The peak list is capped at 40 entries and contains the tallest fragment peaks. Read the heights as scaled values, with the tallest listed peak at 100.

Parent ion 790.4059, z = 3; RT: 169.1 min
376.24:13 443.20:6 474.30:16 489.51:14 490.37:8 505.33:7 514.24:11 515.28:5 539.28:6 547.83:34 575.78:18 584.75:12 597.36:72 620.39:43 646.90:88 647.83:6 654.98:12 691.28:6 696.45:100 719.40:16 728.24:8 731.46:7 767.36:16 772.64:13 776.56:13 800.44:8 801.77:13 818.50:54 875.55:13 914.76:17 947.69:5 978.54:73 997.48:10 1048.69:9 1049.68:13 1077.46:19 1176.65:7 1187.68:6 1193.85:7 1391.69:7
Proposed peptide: [+229.1629]-AALPAFFFVVVC[+57.0215]PAC[+57.0215]DAER, fairly high
Modified residues: a TMT 6/10/11-plex tag on the N-terminus, carbamidomethylation on C12 and carbamidomethylation on C15
Mass error: +2.0 ppm
Cleavages seen: 5 of 18
Fragment annotation: [(539.28, "y9++"), (597.36, "b9++"), (646.90, "b10++"), (696.45, "b11++"), (772.64, "a6"), (776.56, "b12++ or y13-H2O++"), (800.44, "y7-H2O or b6"), (818.50, "y7"), (947.69, "b7"), (978.54, "y8"), (1077.46, "y9"), (1176.65, "y10"), (1193.85, "b9")]

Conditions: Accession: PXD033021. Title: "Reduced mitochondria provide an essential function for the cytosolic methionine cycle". The sample was prepared from Paratrimastix pyriformis. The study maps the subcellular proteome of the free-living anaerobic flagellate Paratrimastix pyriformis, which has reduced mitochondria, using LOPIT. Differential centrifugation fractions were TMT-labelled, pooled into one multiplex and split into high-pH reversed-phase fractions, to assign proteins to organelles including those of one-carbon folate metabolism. Experimental condition: material: cells; tmt channels: differential centrifugation subcellular fractions (LOPIT). The peptides come from proteins digested with trypsin. Fragment spectra were generated by CID and measured on Orbitrap Fusion. Low-resolution MS/MS; allow 0.5 m/z on fragment masses.